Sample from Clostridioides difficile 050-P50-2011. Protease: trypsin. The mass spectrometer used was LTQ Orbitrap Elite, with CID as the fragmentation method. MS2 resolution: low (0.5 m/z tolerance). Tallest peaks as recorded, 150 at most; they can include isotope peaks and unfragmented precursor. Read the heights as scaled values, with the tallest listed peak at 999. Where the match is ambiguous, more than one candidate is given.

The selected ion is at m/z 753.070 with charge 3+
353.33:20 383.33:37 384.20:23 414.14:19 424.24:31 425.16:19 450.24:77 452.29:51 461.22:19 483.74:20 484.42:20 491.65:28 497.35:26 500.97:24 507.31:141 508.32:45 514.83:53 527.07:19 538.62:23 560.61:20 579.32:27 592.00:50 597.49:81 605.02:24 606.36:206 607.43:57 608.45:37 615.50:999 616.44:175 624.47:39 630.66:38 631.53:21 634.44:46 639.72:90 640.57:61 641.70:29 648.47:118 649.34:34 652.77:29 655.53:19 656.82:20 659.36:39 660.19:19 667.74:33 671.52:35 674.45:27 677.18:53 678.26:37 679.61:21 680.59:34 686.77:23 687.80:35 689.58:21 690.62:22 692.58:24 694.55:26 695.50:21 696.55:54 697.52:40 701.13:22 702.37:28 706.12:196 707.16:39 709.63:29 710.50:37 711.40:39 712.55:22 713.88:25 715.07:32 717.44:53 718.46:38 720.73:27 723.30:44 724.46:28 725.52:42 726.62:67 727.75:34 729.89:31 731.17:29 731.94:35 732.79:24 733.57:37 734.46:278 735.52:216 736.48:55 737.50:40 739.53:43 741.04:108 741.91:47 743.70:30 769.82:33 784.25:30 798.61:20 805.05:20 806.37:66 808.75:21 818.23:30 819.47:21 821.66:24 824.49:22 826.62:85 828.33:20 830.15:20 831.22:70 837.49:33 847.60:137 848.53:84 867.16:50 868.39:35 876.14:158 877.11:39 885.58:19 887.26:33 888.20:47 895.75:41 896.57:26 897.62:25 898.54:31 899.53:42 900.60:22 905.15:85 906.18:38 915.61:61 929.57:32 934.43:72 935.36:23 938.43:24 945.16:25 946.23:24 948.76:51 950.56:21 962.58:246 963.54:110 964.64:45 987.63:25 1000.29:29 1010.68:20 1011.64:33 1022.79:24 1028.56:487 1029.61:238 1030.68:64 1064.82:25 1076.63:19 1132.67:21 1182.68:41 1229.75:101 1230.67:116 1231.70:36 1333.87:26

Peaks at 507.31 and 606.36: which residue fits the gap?
The separation is 99.05, consistent with valine (V) at residue mass 99.07.

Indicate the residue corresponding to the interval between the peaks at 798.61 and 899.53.
The gap comes to 100.92. The residue that fits is threonine (T), residue mass 101.05.

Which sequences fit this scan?
IKEIINSTEPGLDIQVGSTDK
Confidence: near certain
Alternative assignments: none

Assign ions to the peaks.
615.50 y12^2
1028.56 b9
734.46 y7
962.58 y9
1029.61 b9 13C
606.36 y6
706.12 b13^2
876.14 b16^2
507.31 y5
847.60 y8
648.47 b12^2
963.54 y9 13C
1229.75 y12
639.72 b12-H2O^2
826.62 b15^2
848.53 y8 13C
597.49 b5
607.43 y6 13C
508.32 y5 13C
899.53 b8
1182.68 b11
900.60 b8 13C
1132.67 y11
798.61 b7
484.42 b4

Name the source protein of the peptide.
K/Mg/Cd/Cu/Zn/Na/Ca/Na/H-transporting P-type ATPase (cadA, A0AB74R2C8), residues 148 to 168; number of other genes with the same peptide: 1.